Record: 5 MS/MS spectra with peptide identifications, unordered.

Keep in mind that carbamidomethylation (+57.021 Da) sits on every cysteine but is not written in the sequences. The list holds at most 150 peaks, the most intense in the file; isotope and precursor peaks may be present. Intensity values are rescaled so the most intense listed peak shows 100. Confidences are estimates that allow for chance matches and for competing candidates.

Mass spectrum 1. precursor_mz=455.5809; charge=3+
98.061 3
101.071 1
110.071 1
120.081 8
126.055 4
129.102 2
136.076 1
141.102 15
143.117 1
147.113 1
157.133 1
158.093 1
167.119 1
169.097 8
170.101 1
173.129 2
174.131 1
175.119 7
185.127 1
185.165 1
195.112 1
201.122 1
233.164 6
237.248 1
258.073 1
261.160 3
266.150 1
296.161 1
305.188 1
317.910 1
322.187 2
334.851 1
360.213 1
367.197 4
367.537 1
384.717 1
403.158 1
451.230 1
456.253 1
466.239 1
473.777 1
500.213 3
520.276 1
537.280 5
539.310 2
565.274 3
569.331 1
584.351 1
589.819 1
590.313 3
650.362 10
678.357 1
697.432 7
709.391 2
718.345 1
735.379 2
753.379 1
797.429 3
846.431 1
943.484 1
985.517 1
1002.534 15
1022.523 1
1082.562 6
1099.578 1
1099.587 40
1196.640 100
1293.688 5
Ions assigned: 175.12 is y1 +R, 584.35 is y5, 697.43 is y6 +L, 1002.53 is y9 +PAD[Cation:Na], 1099.59 is y10 +P, 367.20 is y10+++, 1196.64 is y11 +P, 1293.69 is y12 +P, 169.10 is b2 +AP, 266.15 is b3 +P, 158.09 is y1-NH3, 1082.56 is y10-NH3, 589.82 is y11-H2O++, 590.31 is y11-NH3++, 141.10 is a2, 157.13 is internal LA-CO, 167.12 is internal PP-CO, 185.13 is internal LA, 195.11 is internal PP, 403.16 is internal PPAD[Cation:Na], 500.21 is internal PPPAD[Cation:Na], 101.07 is Q immonium, 170.10 is b2 isotope
Rank 1: APPPPADLPLAQR with a sodium ion in place of a proton (+21.982 Da) (unlocalised)
Confidence: 0.90
Protein: Nucleoporin POM33 (SMACR_00774, A0A8S8ZVA8)
Location: 2-14

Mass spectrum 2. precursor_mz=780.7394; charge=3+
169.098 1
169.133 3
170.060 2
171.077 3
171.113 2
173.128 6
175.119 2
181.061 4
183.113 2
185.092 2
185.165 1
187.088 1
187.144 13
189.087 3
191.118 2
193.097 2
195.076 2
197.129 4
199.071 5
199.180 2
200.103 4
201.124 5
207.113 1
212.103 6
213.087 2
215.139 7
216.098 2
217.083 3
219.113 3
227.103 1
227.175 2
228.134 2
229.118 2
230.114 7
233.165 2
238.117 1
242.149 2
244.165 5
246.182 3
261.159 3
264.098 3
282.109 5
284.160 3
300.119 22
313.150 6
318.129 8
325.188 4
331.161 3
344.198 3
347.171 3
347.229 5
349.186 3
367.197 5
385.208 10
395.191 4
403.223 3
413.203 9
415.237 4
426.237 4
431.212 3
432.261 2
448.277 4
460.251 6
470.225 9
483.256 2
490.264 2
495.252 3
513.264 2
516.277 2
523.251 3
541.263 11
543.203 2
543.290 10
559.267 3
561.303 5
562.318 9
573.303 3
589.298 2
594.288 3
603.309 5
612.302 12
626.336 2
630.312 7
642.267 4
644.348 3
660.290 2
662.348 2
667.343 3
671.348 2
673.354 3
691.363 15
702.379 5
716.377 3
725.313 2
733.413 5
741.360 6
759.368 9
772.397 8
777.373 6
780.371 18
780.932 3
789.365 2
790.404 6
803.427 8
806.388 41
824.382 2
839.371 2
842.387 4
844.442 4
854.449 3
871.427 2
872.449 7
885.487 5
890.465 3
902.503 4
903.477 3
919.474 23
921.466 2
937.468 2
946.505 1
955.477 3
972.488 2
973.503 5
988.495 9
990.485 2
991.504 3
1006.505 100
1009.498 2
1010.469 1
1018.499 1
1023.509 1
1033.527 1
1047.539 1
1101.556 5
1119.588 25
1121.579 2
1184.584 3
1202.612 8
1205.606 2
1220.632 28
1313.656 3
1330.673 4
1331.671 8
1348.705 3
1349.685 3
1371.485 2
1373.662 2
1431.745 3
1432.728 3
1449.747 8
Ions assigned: 246.18 is y2 +VK, 347.23 is y3 +T, 448.28 is y4 +T, 562.32 is y5 +N, 691.36 is y6 +E, 806.39 is y7 +D, 919.47 is y8 +L, 1006.51 is y9 +S, 1348.71 is y12 +QTI, 1449.75 is y13 +T, 217.08 is b2 +ES, 318.13 is b3 +T, 431.21 is b4 +I, 559.27 is b6 +GA, 630.31 is b7 +A, 777.37 is b8 +F, 890.47 is b9 +L, 991.50 is b10 +T, 1119.59 is b11 +Q, 1220.63 is b12 +T, 673.35 is y6-H2O, 789.37 is y7-NH3, 395.19 is y7-NH3++, 988.50 is y9-H2O, 495.25 is y9-NH3++, 1330.67 is y12-H2O, 1331.67 is y12-NH3, 1431.75 is y13-H2O, 1432.73 is y13-NH3, 716.38 is y13-H2O++, 946.51 is y18-NH3++, 199.07 is b2-H2O, 300.12 is b3-H2O, 413.20 is b4-H2O, 470.23 is b5-H2O, 541.26 is b6-H2O, 612.30 is b7-H2O, 759.37 is b8-H2O, 872.45 is b9-H2O, 973.50 is b10-H2O, 1101.56 is b11-H2O, 1202.61 is b12-H2O, 189.09 is a2, 403.22 is a4, 171.11 is internal IG, 173.13 is internal IS-CO, 183.11 is internal IS-H2O, 187.14 is internal TI-CO, 191.12 is internal AF-CO, 197.13 is internal TI-H2O, 200.10 is internal GAA, 201.12 is internal IS, 212.10 is internal TQ-H2O, 215.14 is internal TI, 216.10 is internal NT, 219.11 is internal AF, 229.12 is internal LD, 230.11 is internal TQ, 233.17 is internal FL-CO, 242.15 is internal IGA, 261.16 is internal FL, 313.15 is internal TQT-H2O, 331.16 is internal TQT, 347.17 is internal GAAF, 490.26 is internal FLTQ
Rank 1: ESTIGAAFLTQTISLDENTTVK with an M+1 precursor
Confidence: 0.99
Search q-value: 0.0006
Protein: GTP-binding protein ypt5 (SMACR_01582, A0A8S9A339)
Location: 49-70
Order taken from the database: E1-S2, G5-A6, V21-K22

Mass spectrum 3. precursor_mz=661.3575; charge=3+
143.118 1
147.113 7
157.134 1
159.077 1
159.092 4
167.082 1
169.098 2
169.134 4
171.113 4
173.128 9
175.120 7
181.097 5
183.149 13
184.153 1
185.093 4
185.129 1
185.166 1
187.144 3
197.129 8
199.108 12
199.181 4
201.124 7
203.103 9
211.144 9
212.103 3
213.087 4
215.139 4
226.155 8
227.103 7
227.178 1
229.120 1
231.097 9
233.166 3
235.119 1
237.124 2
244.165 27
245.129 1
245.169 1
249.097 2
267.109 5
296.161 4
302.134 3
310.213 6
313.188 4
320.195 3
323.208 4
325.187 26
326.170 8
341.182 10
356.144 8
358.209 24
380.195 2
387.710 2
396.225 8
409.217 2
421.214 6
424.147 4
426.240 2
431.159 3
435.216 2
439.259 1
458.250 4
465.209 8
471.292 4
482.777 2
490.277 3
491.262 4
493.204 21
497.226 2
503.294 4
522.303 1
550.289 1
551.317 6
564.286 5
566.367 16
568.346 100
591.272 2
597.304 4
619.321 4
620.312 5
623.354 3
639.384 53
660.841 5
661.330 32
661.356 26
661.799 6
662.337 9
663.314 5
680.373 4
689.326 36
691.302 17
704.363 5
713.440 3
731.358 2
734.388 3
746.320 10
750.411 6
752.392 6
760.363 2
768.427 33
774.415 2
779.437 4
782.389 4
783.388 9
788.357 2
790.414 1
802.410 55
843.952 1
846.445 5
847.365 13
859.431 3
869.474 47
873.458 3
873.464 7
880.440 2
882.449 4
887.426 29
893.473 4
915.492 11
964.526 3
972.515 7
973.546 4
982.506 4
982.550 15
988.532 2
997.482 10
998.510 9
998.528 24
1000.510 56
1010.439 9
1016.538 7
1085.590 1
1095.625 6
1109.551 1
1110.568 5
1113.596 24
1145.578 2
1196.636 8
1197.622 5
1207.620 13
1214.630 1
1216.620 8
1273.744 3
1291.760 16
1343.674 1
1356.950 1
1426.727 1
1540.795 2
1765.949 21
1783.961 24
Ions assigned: 147.11 is y1 +K, 244.17 is y2 +P, 358.21 is y3 +N, 471.29 is y4 +I, 568.35 is y5 +P, 639.38 is y6 +A, 320.20 is y6++, 768.43 is y7 +E, 869.47 is y8 +T, 982.55 is y9 +L, 1291.76 is y12 +PVL, 779.44 is y14++ +EH, 843.95 is y15++ +E, 1783.96 is y16 +P, 199.11 is b2 +[Formyl]-VA, 296.16 is b3 +P, 691.30 is b6 +EEH, 788.36 is b7 +P, 887.43 is b8 +V, 1000.51 is b9 +L, 1113.60 is b10 +L, 1343.67 is b12 +TE, 226.16 is y2-H2O, 341.18 is y3-NH3, 551.32 is y5-NH3, 750.41 is y7-H2O, 426.24 is y8-H2O++, 482.78 is y9-H2O++, 1273.74 is y12-H2O, 1765.95 is y16-H2O, 181.10 is b2-H2O, 435.22 is b8-H2O++, 982.51 is b9-H2O, 1196.64 is b11-H2O, 171.11 is a2, 663.31 is a6, 760.36 is a7, 859.43 is a8, 972.52 is a9, 661.36 is parent+++, 169.10 is internal AP, 169.13 is internal PV-CO, 183.15 is internal PI-CO, 187.14 is internal LT-CO, 197.13 is internal PV, 199.18 is internal LL-CO, 203.10 is internal TE-CO, 211.14 is internal PI, 212.10 is internal NP, 213.09 is internal TE-H2O, 215.14 is internal LT, 227.10 is internal PE, 227.18 is internal LL, 231.10 is internal TE, 235.12 is internal HP, 249.10 is internal EH-H2O, 267.11 is internal EH, 302.13 is internal TEA, 310.21 is internal PVL, 325.19 is internal PIN, 356.14 is internal PEE, 396.23 is internal APIN, 493.20 is internal PEEH, 689.33 is internal PEEHPV, 184.15 is internal PI-CO isotope, 245.17 is y2 isotope
Rank 1: [Formyl]-VAPEEHPVLLTEAPINPK
Confidence: 0.85
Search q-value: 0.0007
Protein: Actin (SMACR_04416, A0A8S8ZT67)
Location: 96-113
Order taken from the database: V1-A2, E5-H6

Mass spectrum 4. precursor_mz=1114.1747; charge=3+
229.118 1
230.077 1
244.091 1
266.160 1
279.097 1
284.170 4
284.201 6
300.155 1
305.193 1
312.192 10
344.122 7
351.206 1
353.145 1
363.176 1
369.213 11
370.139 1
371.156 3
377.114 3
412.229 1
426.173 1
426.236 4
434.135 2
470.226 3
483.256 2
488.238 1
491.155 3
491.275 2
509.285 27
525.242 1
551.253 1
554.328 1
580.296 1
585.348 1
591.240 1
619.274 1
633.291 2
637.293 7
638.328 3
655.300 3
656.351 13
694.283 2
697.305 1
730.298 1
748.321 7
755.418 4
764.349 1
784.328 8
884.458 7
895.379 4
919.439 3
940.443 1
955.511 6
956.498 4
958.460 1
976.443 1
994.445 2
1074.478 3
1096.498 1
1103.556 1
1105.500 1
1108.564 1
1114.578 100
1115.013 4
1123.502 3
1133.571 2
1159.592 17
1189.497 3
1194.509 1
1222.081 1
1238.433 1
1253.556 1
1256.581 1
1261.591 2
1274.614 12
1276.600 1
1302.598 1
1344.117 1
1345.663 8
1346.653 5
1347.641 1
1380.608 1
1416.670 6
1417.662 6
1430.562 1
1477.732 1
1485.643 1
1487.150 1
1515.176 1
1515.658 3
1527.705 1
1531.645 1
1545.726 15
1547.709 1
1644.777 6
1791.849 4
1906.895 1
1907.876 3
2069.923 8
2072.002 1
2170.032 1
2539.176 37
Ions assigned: 284.17 is y2 +HK, 412.23 is y3 +Q, 509.29 is y4 +P, 656.35 is y5 +F, 755.42 is y6 +V, 884.46 is y7 +E, 955.51 is y8 +A, 1159.59 is y10 +GF, 580.30 is y10++, 1274.61 is y11 +D, 1345.66 is y12 +A, 1416.67 is y13 +A, 1545.73 is y14 +E, 1644.78 is y15 +V, 1791.85 is y16 +F, 1906.90 is y17 +D, 2069.92 is y18 +Y, 2539.18 is y23, 1515.18 is y29++, 312.19 is b3 +[Formyl]-LGL, 369.21 is b4 +G, 426.24 is b5 +G, 483.26 is b6 +G, 655.30 is b8 +GD, 266.16 is y2-H2O, 491.28 is y4-H2O, 1256.58 is y11-H2O, 1527.71 is y14-H2O, 764.35 is y14-H2O++, 1261.59 is y23-NH3++, 351.21 is b4-H2O, 637.29 is b8-H2O, 784.33 is b9-H2O, 1253.56 is b14-H2O, 1485.64 is b16-CH4SO, 1531.65 is b16-H2O, 284.20 is a3, 229.12 is internal EV, 230.08 is internal GGD, 244.09 is internal ADG, 279.10 is internal YD, 300.16 is internal VEA, 363.18 is internal PQH, 371.16 is internal PGSE, 377.11 is internal GGDM[Oxidation], 470.23 is internal PGSEV, 633.29 is internal PGSEVY, 1417.66 is y13 isotope
Rank 1: [Formyl]-LGLGGGGDM[Oxidation]PGSEVYDFVEAADGFAEVFPQHK
Confidence: 0.85
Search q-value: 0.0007
Protein: Plasma membrane ATPase (SMACR_02399, A0A8S8ZI81)
Location: 586-617
Order taken from the database: L1-L3, G7-D8, P10-V14, G23-F24, H31-K32

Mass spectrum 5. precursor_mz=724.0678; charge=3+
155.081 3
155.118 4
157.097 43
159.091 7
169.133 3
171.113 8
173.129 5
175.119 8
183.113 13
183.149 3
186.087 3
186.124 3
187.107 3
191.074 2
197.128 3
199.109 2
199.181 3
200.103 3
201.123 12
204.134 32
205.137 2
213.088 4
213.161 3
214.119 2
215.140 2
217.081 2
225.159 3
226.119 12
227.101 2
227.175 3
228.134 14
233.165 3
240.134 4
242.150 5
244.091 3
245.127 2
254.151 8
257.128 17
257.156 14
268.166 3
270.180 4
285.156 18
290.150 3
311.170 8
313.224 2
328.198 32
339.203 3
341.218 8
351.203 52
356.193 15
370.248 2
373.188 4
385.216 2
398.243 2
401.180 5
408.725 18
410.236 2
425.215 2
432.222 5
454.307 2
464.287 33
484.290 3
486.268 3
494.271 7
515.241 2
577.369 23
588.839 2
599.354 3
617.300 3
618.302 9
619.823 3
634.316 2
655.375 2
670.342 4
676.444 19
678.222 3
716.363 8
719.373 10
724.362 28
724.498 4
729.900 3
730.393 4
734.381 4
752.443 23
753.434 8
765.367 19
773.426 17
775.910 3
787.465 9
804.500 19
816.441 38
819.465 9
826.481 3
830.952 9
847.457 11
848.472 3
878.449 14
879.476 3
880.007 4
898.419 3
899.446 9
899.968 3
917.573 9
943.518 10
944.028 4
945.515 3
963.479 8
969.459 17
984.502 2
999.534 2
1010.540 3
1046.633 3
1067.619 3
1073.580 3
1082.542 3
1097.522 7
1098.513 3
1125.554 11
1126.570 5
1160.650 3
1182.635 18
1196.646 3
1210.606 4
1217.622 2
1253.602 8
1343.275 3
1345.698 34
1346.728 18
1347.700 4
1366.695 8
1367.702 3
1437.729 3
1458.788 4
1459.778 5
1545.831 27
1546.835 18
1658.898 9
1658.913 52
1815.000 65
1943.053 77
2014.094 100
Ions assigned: 204.13 is y2 +GK, 351.20 is y3 +F, 464.29 is y4 +L, 577.37 is y5 +L, 676.44 is y6 +V, 804.50 is y7 +Q, 917.57 is y8 +L, 1182.64 is y10 +D[Cation:Na]Q, 1345.70 is y11 +Y, 1458.79 is y12 +I, 729.90 is y12++, 1545.83 is y13 +S, 773.43 is y13++, 1658.91 is y14 +L, 1815.00 is y16 +GV, 943.52 is y17++ +A, 1943.05 is y18 +G, 2014.09 is y19 +A, 157.10 is b2 +GV, 228.13 is b3 +A, 285.16 is b4 +G, 356.19 is b5 +A, 1125.55 is b12, 1253.60 is b13 +Q, 1366.70 is b14 +L, 186.12 is y2-H2O, 187.11 is y2-NH3, 787.47 is y7-NH3, 494.27 is b7-H2O, 328.20 is a5, 171.11 is internal VA, 173.13 is internal LS-CO, 183.11 is internal LS-H2O, 186.09 is internal GAG, 199.18 is internal LL-CO, 200.10 is internal AGA, 201.12 is internal LS, 213.16 is internal VL, 227.18 is internal LL, 242.15 is internal QL, 270.18 is internal GVL, 341.22 is internal LQV, 205.14 is y2 isotope, 944.03 is y17++ isotope, 1367.70 is b14 isotope, 1546.84 is y13 isotope
Rank 1: GVAGAGVLSIYDQLQVLLFGK and a sodium ion in place of a proton (+21.982 Da), position not fixed by the fragments
Confidence: 0.90
Protein: ADP/ATP translocase (SMACR_08176, A0A8S8ZKH8)
Location: 286-306

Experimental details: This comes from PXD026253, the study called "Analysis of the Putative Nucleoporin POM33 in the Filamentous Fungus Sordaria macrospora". Biological source: Sordaria macrospora. The study asks which proteins interact with the putative nucleoporin POM33 in Sordaria macrospora, and whether it anchors the STRIPAK complex. TagRFP-T pulldowns from a POM33-TagRFP-T complemented deletion strain were compared with a free TagRFP-T control strain, with three biological replicates in two independent experiments, followed by label-free quantification. Proteolysis: trypsin. Analysis was carried out on Q Exactive HF. The peak lists were processed by MaxQuant, which moves fragments of known charge to their 1+ m/z.